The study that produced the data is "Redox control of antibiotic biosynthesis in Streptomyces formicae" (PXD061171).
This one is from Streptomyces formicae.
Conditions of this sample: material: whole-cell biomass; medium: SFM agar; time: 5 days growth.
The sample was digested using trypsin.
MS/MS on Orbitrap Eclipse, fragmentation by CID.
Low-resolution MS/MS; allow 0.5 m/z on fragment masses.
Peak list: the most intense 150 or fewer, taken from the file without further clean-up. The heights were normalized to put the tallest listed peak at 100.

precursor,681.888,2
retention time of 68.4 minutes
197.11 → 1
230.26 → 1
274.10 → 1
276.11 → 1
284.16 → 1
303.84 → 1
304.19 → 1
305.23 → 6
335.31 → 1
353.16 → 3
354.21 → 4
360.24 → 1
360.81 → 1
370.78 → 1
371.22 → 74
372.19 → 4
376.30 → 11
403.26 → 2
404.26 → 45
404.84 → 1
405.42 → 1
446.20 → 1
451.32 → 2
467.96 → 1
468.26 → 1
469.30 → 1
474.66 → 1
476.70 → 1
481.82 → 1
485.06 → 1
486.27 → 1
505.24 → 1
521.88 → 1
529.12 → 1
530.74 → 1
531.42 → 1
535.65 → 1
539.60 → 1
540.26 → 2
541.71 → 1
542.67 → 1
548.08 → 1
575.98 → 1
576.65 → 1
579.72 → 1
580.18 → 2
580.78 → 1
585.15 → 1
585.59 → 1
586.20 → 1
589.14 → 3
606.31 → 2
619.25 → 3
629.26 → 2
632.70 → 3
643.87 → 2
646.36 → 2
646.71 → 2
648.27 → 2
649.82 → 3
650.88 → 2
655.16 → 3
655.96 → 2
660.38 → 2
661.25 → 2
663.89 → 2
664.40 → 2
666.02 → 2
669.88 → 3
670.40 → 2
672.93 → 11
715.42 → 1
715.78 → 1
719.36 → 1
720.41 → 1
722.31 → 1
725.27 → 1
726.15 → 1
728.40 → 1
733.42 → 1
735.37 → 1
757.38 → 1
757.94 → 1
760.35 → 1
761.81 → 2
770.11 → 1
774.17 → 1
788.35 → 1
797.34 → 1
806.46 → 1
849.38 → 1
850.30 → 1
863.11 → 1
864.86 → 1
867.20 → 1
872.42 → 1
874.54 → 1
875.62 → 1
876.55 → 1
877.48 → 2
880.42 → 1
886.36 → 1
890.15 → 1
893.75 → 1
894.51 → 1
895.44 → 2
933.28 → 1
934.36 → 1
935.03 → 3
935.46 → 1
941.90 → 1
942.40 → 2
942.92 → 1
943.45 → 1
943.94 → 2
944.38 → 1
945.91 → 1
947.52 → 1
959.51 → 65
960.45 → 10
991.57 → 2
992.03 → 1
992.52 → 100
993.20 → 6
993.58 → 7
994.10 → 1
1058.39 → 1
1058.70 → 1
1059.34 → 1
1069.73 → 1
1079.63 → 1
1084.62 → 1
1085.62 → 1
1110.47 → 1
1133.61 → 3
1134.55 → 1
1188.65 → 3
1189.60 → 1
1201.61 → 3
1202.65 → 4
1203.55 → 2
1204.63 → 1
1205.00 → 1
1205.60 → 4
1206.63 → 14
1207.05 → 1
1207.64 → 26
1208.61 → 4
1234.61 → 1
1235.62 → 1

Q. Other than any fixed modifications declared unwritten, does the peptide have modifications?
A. Yes, report a TMTpro tag on the N-terminus.

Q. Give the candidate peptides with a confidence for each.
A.
#1 (tmtpro)-VPFSAADPVR | 99%

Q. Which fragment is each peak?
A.
- y3, 371.22
- y9, 959.51
- b1, 404.26
- b3, 648.27
- b6, 877.48
- b7, 992.52
- b9, 1188.65
- y3-H2O, 353.16
- y3-NH3, 354.21
- y5-NH3, 540.26
- a1, 376.30
- precursor-H2O 2+, 672.93
- y3 isotope, 372.19
- y9 isotope, 960.45
- b9 isotope, 1189.60

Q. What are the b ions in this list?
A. b1, b3, b6, b7 and b9.

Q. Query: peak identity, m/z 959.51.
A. m/z 959.51 represents y9, namely the last 9 residues (PFSAADPVR), charge 1+.